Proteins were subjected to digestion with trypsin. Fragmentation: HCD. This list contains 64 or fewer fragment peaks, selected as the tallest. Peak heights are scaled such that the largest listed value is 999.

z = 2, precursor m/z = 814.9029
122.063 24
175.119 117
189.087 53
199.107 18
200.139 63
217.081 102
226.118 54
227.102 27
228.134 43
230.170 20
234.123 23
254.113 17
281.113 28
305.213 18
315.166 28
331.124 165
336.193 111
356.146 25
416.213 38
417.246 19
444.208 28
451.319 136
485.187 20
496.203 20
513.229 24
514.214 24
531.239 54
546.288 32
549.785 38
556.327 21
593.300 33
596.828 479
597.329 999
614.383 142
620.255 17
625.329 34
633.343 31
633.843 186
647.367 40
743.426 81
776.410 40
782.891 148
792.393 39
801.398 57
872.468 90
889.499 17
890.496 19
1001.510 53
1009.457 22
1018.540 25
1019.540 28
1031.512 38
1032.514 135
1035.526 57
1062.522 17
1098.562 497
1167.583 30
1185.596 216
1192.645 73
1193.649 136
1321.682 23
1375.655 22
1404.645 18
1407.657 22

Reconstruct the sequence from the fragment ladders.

The precursor m/z of 814.9029 at charge 2+ translates to a neutral mass of 1627.791 Da.

Beginning at water plus a proton (19.018), read the y ions from the C-terminus:
y1 451.319: +432.301 = K(+304.21)
y2 614.383: +163.064 = Y
y3 743.426: +129.043 = E
y4 872.468: +129.042 = E
y5 1001.510: +129.042 = E
y6 1098.562: +97.052 = P
y7 1185.596: +87.034 = S
Gap between the last y ion and the whole peptide (MH+): 443.20 = a gap that this step does not resolve

b ions in order from the N-terminus, measured from a proton (1.007):
b2 217.081: +216.074 = a gap that may be D + T, or E + S (this step gives no order)
b3 331.124: +114.043 = N
b4 444.208: +113.084 = L/I
b5 531.239: +87.031 = S

From these steps alone: [216.074 Da]NLSPEEEYK(tmtpro). L is written for L/I.

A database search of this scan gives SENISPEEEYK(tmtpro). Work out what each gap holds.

216.074 Da is SE, whose residues add up to 216.075.
Whole peptide: calculated 1627.790 Da, measured 1627.791.

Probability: 0.99
What each peak is:
a2+: 189.087
b2+: 217.081
whole tag: 305.213
internal NIS: 315.166
b3+: 331.124
internal PEE: 356.146
a4+: 416.213
b4+: 444.208
y1+: 451.319
internal PEEE: 485.187
b5-H2O+: 513.229
b5-NH3+: 514.214
b5+: 531.239
y6++: 549.785
y7++: 593.300
y2+: 614.383
y3+: 743.426
y4+: 872.468
y5+: 1001.510
y6+: 1098.562
y7-H2O+: 1167.583
y7+: 1185.596